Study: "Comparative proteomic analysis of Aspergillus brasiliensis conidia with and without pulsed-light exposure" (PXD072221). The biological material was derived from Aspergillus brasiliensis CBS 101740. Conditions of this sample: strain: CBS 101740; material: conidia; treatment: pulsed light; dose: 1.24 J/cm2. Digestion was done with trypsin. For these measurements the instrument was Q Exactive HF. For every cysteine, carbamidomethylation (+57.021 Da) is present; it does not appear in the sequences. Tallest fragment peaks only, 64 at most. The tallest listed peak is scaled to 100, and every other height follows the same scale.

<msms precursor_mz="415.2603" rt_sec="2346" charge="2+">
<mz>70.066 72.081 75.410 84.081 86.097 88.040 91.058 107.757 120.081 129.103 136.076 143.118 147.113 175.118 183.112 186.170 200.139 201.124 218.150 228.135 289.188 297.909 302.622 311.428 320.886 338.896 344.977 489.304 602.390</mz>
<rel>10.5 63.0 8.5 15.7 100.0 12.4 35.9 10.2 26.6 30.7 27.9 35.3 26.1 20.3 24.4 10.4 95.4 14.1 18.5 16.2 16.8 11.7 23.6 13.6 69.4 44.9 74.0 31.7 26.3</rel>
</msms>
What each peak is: 147.113 [y1 +K]; 218.150 [y2 +A]; 289.188 [y3 +A]; 489.304 [y5 +SL]; 602.390 [y6 +I]; 228.135 [b2 +NL]; 129.103 [y1-H2O]; 201.124 [y2-NH3]; 200.139 [a2]; 84.081 [Imm-K-NH3]; 86.097 [Imm-L/I]
Hits:
1) NLISLAAK	99%
PTMs: none; Monoisotopic mass: 828.5069 Da; Error: -1.0 ppm; Bond coverage: 5 of 7; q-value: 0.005